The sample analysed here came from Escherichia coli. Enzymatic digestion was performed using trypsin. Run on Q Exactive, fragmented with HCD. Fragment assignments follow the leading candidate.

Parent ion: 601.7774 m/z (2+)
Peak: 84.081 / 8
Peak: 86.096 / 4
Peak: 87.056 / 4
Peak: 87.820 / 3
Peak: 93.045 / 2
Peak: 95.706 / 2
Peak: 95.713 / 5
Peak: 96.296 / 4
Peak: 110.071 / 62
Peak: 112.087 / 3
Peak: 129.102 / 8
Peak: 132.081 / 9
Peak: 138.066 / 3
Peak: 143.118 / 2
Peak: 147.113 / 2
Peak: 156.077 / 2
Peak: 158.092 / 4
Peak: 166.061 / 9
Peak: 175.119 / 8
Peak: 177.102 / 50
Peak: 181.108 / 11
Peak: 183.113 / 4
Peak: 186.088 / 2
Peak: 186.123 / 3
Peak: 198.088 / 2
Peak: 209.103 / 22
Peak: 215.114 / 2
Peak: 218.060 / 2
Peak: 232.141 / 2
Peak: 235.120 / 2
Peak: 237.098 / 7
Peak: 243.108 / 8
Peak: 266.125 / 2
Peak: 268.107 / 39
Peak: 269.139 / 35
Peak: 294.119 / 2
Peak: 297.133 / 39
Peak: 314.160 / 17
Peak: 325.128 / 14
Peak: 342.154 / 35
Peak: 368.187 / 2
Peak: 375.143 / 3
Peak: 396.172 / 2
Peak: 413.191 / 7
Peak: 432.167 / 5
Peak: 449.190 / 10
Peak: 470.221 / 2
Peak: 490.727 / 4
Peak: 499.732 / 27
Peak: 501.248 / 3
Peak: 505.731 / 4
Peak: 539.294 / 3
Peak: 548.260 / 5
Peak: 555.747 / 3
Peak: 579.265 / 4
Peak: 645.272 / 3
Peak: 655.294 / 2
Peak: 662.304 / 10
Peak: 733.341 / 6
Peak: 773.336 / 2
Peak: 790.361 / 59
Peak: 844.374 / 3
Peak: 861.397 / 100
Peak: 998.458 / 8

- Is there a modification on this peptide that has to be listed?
  Yes - carbamidomethylation on the N-terminus and carbamidomethylation on C9.

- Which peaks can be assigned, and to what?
  imm N = 87.056; imm H = 110.071; imm R-NH3 = 112.087; y1-NH3 = 158.092; y1 = 175.119; a1 = 177.102; int. HA-CO = 181.108; int. AN = 186.088; int. HA = 209.103; y2-NH3 = 215.114; int. GC[+57.0215] = 218.060; y2 = 232.141; int. GAN = 243.108; int. HAG = 266.125; a2 = 314.160; b2 = 342.154; y3-NH3 = 375.143; b3 = 413.191; y4-NH3 = 432.167; y4 = 449.190; y10++ = 499.732; y5 = 548.260; y6-NH3 = 645.272; b6 = 655.294; y6 = 662.304; y7 = 733.341; y8-NH3 = 773.336; y8 = 790.361; y9-NH3 = 844.374; y9 = 861.397; y10 = 998.458

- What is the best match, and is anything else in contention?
  1) [+57.0215]-FHAGANVGC[+57.0215]GR (confidence 0.85)

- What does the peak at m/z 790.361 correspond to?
  Assignment for m/z 790.361: y8, i.e. the last 8 residues (GANVGCGR), charge 1+.

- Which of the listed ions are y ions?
  y1, y2, y4, y5, y6, y7, y8, y9 and y10.